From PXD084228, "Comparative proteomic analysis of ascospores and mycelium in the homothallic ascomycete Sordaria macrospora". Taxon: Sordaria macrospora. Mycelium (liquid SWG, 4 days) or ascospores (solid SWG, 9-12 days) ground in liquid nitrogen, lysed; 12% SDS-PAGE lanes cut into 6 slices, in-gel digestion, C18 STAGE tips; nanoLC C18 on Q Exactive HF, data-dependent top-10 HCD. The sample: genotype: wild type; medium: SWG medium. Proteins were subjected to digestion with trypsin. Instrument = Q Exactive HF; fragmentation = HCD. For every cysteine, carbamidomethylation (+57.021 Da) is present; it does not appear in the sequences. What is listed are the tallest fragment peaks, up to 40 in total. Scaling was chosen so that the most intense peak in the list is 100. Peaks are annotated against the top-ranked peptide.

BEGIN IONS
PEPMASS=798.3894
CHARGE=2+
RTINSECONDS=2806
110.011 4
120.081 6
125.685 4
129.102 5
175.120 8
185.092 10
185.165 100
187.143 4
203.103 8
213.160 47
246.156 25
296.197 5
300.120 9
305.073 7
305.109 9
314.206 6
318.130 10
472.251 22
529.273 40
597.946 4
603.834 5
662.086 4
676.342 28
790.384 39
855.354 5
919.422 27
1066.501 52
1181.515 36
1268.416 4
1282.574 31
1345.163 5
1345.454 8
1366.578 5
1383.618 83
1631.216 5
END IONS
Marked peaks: 175.12 (y1) | 246.16 (y2) | 472.25 (y4) | 529.27 (y5) | 676.34 (y6) | 790.38 (y7) | 919.42 (y8) | 1066.50 (y9) | 1181.52 (y10) | 1282.57 (y11) | 1383.62 (y12) | 213.16 (b2) | 314.21 (b3) | 1366.58 (y12-NH3) | 296.20 (b3-H2O) | 185.17 (a2) | 185.09 (int. TT-H2O) | 203.10 (int. TT) | 300.12 (int. TTD-H2O) | 318.13 (int. TTD) | 120.08 (immonium F)
Possible identities:
- VITTDFENFGPEAR: very strong
Error: +0.9 ppm; Explained intensity: 89%; Bond coverage: 11 of 13; Taxon: Sordaria macrospora; Measured neutral mass: 1594.764 Da